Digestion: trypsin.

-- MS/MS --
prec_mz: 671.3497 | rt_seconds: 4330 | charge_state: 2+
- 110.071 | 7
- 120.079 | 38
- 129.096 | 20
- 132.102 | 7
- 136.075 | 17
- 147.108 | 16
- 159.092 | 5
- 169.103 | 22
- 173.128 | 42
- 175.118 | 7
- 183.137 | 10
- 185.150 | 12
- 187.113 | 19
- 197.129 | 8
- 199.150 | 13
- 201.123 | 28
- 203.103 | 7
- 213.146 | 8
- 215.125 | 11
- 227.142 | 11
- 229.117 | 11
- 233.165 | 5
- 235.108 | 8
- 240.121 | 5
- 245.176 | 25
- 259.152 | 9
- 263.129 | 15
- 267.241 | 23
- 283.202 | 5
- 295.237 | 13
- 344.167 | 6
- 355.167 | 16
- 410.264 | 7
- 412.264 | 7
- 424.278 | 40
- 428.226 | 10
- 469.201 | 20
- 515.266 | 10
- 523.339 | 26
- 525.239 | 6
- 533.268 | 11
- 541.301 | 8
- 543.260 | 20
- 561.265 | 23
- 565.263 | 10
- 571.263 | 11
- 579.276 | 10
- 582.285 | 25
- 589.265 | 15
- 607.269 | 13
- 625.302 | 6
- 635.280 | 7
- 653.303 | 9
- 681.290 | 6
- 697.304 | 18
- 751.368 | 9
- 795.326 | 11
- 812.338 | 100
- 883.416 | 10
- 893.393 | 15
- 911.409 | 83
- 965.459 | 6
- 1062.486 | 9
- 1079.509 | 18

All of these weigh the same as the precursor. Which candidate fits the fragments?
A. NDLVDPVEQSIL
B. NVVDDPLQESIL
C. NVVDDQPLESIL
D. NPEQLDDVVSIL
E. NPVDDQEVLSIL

D. b and y ions matched: 1 for A, 1 for B, 1 for C, 6 for D and 1 for E.

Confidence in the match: high, 99%
Matched peaks: 132.102 [y1] | 469.201 [b4] | 565.263 [b5-NH3] | 582.285 [b5] | 697.304 [b6] | 812.338 [b7] | 883.416 [a8] | 893.393 [b8-H2O] | 911.409 [b8]